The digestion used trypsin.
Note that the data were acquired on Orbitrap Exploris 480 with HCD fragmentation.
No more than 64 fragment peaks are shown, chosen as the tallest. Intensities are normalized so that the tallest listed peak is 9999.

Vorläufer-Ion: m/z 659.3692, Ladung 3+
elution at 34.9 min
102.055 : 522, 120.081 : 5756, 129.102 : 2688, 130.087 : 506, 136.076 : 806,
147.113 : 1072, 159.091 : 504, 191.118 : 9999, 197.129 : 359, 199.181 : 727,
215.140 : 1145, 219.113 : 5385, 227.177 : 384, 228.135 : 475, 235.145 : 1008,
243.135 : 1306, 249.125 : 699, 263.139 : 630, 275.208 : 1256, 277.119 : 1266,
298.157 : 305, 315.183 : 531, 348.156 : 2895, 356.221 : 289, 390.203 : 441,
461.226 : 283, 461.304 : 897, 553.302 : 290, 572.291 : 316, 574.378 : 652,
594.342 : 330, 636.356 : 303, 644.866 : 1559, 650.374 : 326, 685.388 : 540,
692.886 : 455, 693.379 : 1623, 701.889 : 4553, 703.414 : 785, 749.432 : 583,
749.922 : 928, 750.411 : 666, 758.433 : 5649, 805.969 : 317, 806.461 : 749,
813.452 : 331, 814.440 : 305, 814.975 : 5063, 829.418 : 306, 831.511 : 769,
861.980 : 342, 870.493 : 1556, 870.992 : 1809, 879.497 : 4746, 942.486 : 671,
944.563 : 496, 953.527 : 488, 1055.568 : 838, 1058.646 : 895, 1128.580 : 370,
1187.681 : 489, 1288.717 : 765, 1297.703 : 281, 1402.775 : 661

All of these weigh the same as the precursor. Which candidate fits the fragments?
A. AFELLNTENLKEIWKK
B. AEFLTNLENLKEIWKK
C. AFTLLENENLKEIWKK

A, that is, AFELLNTENLKEIWKK. Matched b and y ions by option: 17 for A, 11 for B and 10 for C.

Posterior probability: 99%
Assignments: [(147.113, "y1"), (275.208, "y2"), (574.378, "y4"), (703.414, "y5"), (831.511, "y6"), (1058.646, "y8"), (1187.681, "y9"), (594.342, "y9++"), (1288.717, "y10"), (644.866, "y10++"), (1402.775, "y11"), (701.889, "y11++"), (758.433, "y12++"), (814.975, "y13++"), (879.497, "y14++"), (219.113, "b2"), (348.156, "b3"), (129.102, "y1-H2O"), (130.087, "y1-NH3"), (636.356, "y10-NH3++"), (692.886, "y11-H2O++"), (693.379, "y11-NH3++"), (749.432, "y12-H2O++"), (749.922, "y12-NH3++"), (805.969, "y13-H2O++"), (806.461, "y13-NH3++"), (870.493, "y14-H2O++"), (870.992, "y14-NH3++"), (191.118, "a2"), (199.181, "LL-CO internal"), (215.140, "EL-CO internal"), (227.177, "LL internal"), (228.135, "LN internal"), (243.135, "EL internal"), (249.125, "FE-CO internal"), (277.119, "FE internal"), (315.183, "WK internal"), (356.221, "ELL internal"), (390.203, "FEL internal"), (102.055, "imm. E"), (120.081, "imm. F"), (159.091, "imm. W")]